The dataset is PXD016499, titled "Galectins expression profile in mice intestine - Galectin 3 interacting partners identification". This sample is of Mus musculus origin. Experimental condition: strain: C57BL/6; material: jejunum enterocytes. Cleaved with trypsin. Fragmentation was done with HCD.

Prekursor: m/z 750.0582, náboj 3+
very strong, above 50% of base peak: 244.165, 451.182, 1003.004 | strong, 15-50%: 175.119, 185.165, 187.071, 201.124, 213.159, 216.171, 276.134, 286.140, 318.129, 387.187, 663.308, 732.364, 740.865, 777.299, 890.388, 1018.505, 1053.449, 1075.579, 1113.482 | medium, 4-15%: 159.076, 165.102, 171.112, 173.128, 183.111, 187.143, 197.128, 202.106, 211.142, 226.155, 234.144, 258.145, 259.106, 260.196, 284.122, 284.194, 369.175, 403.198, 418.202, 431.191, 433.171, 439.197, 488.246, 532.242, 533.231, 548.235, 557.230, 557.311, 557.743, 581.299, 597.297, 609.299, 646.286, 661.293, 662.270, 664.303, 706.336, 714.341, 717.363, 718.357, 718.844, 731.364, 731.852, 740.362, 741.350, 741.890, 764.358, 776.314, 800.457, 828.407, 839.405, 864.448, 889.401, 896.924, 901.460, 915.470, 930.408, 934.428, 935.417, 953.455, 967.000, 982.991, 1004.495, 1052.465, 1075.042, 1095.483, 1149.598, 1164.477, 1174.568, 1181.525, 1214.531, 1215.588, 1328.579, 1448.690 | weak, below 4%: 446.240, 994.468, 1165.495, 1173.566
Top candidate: VLAYFRPIDEEDATLRDPK, probable
Molecular formula: C101H158N26O32 | Mass error: -0.3 ppm | Intensity explained: 29% | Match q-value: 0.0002 | Protein's organism: Mus musculus
Peak annotations: 244.165 -> y2 | 258.145 -> y4 2+ | 800.457 -> y7 | 915.470 -> y8 | 1173.566 -> y10 | 901.460 -> y15 2+ | 982.991 -> y16 2+ | 1018.505 -> y17 2+ | 1075.042 -> y18 2+ | 213.159 -> b2 | 284.194 -> b3 | 1075.579 -> b9 | 1448.690 -> b12 | 1003.004 -> b17 2+ | 226.155 -> y2-H2O | 740.865 -> y13-H2O 2+ | 741.350 -> y13-NH3 2+ | 994.468 -> b17-NH3 2+ | 185.165 -> a2 | 1174.568 -> y10 iso1